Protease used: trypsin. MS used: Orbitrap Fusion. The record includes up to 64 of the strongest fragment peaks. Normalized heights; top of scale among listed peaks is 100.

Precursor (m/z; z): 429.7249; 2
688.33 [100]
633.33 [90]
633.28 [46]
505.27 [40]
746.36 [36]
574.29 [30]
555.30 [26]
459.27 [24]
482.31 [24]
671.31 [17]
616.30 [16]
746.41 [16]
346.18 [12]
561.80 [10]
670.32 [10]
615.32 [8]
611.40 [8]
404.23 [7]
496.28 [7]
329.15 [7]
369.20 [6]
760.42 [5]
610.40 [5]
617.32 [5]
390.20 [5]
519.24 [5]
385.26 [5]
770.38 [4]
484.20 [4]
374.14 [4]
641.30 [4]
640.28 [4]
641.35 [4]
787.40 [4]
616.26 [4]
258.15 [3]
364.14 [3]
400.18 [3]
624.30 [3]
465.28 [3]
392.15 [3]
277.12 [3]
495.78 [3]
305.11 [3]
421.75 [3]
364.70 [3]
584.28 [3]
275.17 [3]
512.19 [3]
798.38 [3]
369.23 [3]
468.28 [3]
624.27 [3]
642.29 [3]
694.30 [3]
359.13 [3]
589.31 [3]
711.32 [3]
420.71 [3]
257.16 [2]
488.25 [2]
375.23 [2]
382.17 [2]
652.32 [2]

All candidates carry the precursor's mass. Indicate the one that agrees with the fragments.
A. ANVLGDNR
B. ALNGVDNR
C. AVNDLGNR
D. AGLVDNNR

AVNDLGNR (C).

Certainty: high
What each peak is: {"257.16": "a3+", "329.15": "y3-NH3+", "346.18": "y3+", "382.17": "b4-H2O+", "400.18": "b4+", "459.27": "y4+", "574.29": "y5+", "670.32": "y6-H2O+", "671.31": "y6-NH3+", "688.33": "y6+", "770.38": "y7-NH3+", "787.40": "y7+"}
Probably mixed in: IIQTTAGR (2+), giving y4+ 404.23, y5+ 505.27, y6+ 633.33, y7+ 746.41